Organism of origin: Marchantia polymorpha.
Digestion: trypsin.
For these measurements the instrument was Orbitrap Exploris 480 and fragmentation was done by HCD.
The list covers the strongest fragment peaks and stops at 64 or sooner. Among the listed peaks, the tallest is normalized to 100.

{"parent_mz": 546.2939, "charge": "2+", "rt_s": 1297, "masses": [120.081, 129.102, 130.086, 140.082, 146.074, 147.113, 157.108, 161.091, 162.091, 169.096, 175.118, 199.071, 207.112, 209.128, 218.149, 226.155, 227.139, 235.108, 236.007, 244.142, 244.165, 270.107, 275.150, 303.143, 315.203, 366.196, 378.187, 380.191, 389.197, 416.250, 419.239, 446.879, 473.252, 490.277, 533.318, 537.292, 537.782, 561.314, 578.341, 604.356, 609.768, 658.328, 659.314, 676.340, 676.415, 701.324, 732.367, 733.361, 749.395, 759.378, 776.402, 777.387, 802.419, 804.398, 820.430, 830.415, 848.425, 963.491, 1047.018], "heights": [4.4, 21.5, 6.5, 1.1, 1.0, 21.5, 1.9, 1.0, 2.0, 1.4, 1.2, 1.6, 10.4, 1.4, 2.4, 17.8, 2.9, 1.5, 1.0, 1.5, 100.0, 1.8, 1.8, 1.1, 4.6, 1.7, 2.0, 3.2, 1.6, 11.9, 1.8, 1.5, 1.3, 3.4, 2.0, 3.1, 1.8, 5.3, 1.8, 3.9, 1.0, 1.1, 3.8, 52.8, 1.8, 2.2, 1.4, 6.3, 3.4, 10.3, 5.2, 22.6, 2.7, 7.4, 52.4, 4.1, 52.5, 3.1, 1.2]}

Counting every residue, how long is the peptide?
A total of 10 residues.

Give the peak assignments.
147.113 (y1 +K); 244.165 (y2 +P); 315.203 (y3 +A); 416.250 (y4 +T); 419.239 (b3 +RYV); 490.277 (b4 +A); 561.314 (b5 +A); 676.340 (b6 +D); 777.387 (b7 +T); 389.197 (b7 2+); 848.425 (b8 +A); 129.102 (y1-H2O); 130.086 (y1-NH3); 226.155 (y2-H2O); 227.139 (y2-NH3); 303.143 (b2-NH3); 658.328 (b6-H2O); 659.314 (b6-NH3); 759.378 (b7-H2O); 380.191 (b7-H2O 2+); 830.415 (b8-H2O); 533.318 (a5); 749.395 (a7); 820.430 (a8); 537.292 (precursor-H2O 2+); 537.782 (precursor-NH3 2+); 169.096 (internal AP)

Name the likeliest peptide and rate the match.
RYVAADTAPK
Assignment confidence: 99%